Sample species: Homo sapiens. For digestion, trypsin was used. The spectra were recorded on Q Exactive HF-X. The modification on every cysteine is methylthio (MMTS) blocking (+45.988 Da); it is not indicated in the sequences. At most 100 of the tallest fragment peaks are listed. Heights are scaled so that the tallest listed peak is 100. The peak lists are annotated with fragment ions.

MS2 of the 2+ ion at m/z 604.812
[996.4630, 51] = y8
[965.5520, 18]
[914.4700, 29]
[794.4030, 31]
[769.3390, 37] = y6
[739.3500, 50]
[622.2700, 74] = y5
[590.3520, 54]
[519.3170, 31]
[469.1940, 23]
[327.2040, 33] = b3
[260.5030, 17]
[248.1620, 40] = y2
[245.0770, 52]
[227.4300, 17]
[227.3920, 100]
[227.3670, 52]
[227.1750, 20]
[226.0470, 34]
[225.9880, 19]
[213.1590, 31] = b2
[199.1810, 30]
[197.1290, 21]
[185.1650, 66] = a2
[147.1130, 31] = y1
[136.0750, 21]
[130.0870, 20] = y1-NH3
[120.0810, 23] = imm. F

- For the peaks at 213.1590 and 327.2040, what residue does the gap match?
  Subtraction gives 114.0450, which matches the residue mass of asparagine (N) (114.0429).

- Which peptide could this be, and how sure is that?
  * IVNLFPQCTK (confidence 99%)

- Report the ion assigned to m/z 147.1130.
  mz=147.1130; ion=y1; description=the last residue (K), charge 1+

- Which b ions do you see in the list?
  b2 and b3.

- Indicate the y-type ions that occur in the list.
  y1, y2, y5, y6 and y8.